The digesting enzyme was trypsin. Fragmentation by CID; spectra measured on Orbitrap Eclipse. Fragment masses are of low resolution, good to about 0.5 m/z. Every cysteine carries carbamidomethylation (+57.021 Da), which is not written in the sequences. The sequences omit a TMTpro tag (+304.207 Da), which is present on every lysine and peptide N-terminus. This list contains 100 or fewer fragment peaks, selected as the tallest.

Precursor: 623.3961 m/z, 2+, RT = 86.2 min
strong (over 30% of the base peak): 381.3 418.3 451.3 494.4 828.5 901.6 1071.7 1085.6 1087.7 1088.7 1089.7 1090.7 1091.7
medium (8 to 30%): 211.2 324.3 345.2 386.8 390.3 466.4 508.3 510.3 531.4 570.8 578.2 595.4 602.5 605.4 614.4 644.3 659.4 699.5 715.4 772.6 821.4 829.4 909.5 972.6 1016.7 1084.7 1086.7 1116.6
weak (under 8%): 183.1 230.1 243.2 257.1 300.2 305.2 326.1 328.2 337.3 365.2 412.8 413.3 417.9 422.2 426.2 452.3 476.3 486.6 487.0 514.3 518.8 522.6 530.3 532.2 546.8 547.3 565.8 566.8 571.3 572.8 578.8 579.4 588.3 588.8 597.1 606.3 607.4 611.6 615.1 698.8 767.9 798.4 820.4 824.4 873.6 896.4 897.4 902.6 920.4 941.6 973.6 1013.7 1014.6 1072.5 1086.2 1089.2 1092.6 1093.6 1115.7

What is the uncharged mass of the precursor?
Taking the proton mass 1.00728 off the m/z and then multiplying by 2 gives 1244.778 Da.

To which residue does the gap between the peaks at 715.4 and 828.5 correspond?
Here the gap is 113.1, a match for leucine or isoleucine (L/I) with its residue mass of 113.1.

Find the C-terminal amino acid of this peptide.
Arginine, written R.

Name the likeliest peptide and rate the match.
LLAGLEAVR
Confidence: very high

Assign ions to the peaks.
328.2: y(3)-NH3; 345.2: y(3); 390.3: a(1); 418.3: b(1); 531.4: b(2); 532.2: b(2) isotope; 602.5: b(3); 614.4: prec-H2O^2+; 644.3: y(6); 659.4: b(4); 715.4: y(7); 772.6: b(5); 828.5: y(8); 829.4: y(8) isotope; 901.6: b(6); 902.6: b(6) isotope; 972.6: b(7); 973.6: b(7) isotope; 1071.7: b(8); 1072.5: b(8) isotope

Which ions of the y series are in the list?
y3, y6, y7 and y8.

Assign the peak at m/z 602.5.
The identity of the m/z 602.5 peak is b(3): the first 3 residues (LLA), charge 1+.

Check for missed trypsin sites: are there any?
None were missed.

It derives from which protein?
ABC transporter ATP-binding protein (KY5_1757c, A0A291Q5L1), residues 297 to 305.